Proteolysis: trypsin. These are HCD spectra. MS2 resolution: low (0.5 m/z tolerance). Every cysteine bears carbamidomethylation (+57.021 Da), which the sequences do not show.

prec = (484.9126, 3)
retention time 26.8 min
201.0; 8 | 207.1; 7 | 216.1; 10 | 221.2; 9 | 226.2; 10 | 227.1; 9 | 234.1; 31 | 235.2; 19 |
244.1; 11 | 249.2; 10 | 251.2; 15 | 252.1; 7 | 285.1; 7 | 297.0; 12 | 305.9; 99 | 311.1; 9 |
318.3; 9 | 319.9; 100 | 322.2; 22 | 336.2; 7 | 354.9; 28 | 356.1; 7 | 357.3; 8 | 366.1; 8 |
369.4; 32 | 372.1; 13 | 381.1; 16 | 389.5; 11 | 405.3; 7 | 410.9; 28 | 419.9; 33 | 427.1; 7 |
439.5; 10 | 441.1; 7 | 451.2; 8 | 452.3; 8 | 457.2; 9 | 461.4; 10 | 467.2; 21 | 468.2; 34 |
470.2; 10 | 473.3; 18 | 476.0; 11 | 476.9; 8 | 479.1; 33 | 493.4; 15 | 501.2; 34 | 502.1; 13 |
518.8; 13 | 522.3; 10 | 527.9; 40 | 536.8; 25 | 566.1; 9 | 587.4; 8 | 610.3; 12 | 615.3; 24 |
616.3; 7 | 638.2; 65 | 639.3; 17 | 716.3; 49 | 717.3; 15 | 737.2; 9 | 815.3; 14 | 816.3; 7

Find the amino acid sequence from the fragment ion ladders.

Precursor at m/z 484.9126 and 3+, hence neutral mass 1451.716 Da.

y series, C-terminal residue first, counted from water plus a proton (19.018):
y2 234.1: +215.1 = a gap that may be K/Q + S, or N + T (this step gives no order)
y3 381.1: +147.0 = F
y4 468.2: +87.1 = S
y5 615.3: +147.1 = F
y6 716.3: +101.0 = T
y7 815.3: +99.0 = V
From the last y ion up to MH+: 637.4 = a gap, not read here

Reading the b ions from the N-terminus, with a proton (1.007) as the start:
b2 244.1: +243.1 = a gap that may be D + K/Q, or E + N, or G + W, or R + S (this step gives no order)
b3 372.1: +128.0 = K/Q
b4 501.2: +129.1 = E
b5 638.2: +137.0 = H

Reading, N- to C-terminus: [gap 243.1](K/Q)EHVTFSF[gap 215.1] (unresolved stretches are given as masses).

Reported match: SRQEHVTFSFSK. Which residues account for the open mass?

Gap 243.1 -> SR (243.133)
Gap 215.1 -> SK (215.127)
Calculated mass 1451.716 Da; observed 1451.716 Da.

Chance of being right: 99%
Fragment assignments: 319.9: b5++, 638.2: b5, 716.3: y6, 527.9: b9-H2O++, 501.2: b4, 468.2: y4, 419.9: b7++, 479.1: precursor-H2O+++, 369.4: b6++, 234.1: y2, 536.8: b9++, 615.3: y5, 639.3: b5 M+1, 381.1: y3, 493.4: b8++, 717.3: y6 M+1, 251.2: b4++, 815.3: y7, 372.1: b3, 502.1: b4 M+1, 610.3: b10++, 244.1: b2, 216.1: a2 or y2-H2O, 451.2: y4-NH3, 816.3: y7 M+1, 616.3: y5 M+1